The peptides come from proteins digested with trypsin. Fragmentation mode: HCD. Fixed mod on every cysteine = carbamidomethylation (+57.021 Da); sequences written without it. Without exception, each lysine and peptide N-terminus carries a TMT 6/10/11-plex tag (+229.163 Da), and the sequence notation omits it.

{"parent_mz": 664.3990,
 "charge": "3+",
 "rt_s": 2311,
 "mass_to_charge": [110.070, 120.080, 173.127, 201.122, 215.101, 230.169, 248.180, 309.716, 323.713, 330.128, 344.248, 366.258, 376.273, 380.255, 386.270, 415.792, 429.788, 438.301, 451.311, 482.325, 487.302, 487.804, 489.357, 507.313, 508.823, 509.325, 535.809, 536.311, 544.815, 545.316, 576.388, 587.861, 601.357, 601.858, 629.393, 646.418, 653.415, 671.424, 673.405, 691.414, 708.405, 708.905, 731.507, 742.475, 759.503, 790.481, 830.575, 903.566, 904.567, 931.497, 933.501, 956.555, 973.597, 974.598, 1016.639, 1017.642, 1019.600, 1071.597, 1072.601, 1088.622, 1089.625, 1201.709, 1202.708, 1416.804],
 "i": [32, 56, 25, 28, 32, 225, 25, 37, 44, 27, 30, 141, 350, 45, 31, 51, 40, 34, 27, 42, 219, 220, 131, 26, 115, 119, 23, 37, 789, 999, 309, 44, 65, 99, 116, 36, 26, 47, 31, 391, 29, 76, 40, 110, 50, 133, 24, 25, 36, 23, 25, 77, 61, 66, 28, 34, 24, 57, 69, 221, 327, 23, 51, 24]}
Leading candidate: RLFLVDDLVDSLK (prob. 0.99)
Chemical formula: C86[13C]8H157N19[15N]2O25
Theoretical neutral mass: 1990.1869 Da
Mass error: -5.9 ppm
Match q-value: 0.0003
Residues whose order the peaks leave open: L2-F3
Peak annotations: 376.273 -> y1+; 489.357 -> y2+; 576.388 -> y3+; 691.414 -> y4+; 790.481 -> y5+; 903.566 -> y6+; 386.270 -> b1+; 646.418 -> b3+; 323.713 -> b3++; 759.503 -> b4+; 380.255 -> b4++; 429.788 -> b5++; 973.597 -> b6+; 487.302 -> b6++; 1088.622 -> b7+; 544.815 -> b7++; 1201.709 -> b8+; 601.357 -> b8++; 708.405 -> b10++; 673.405 -> y4-H2O+; 482.325 -> b2-NH3+; 629.393 -> b3-NH3+; 742.475 -> b4-NH3+; 1071.597 -> b7-NH3+; 535.809 -> b7-H2O++; 731.507 -> a4+; 173.127 -> int. SL-CO; 201.122 -> int. SL; 215.101 -> int. VD; 330.128 -> int. VDD; 120.080 -> imm F; 230.169 -> cleaved tag; 487.804 -> b6++ isotope; 545.316 -> b7++ isotope; 974.598 -> b6+ isotope; 1072.601 -> b7-NH3+ isotope